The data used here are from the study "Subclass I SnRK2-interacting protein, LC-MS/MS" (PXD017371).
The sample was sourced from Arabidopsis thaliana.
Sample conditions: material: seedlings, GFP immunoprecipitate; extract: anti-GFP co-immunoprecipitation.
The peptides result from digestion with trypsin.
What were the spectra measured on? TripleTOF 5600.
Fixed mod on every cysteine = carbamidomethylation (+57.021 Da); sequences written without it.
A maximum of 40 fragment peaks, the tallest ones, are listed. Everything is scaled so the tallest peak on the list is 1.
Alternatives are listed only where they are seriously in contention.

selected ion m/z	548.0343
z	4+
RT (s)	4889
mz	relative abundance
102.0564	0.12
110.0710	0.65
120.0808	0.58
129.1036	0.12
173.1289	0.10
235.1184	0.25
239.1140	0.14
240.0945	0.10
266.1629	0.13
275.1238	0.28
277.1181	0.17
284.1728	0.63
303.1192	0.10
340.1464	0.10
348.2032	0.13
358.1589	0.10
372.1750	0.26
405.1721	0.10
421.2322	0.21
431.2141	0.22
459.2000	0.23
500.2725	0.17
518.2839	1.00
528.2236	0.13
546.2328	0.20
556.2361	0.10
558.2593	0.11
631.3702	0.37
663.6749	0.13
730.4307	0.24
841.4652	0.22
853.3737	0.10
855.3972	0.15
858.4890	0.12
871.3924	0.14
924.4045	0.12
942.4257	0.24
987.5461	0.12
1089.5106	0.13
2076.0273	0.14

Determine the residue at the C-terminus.
Lysine, symbol K.

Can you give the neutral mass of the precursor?
From (m/z − 1.00728) × 4 we get 2188.108 Da.

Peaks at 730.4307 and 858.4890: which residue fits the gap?
Between the peaks lies a gap of 128.0583, matching glutamine (Q), for which the residue mass is 128.0586.

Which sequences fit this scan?
LSGYHTPVEAFEQVLPHHK 0.99

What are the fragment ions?
  102.0564 immonium E
  110.0710 immonium H
  120.0808 immonium F
  129.1036 y1-H2O
  173.1289 a2
  235.1184 internal PH
  239.1140 internal HT
  266.1629 y2-H2O
  275.1238 internal HH
  277.1181 internal FE
  284.1728 y2
  348.2032 internal LPH
  421.2322 y3
  459.2000 internal GYHT
  500.2725 y4-H2O
  518.2839 y4
  558.2593 b5
  631.3702 y5
  663.6749 y17^3+
  730.4307 y6
  841.4652 y7-NH3
  858.4890 y7
  987.5461 y8
  2076.0273 y18

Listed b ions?
b5.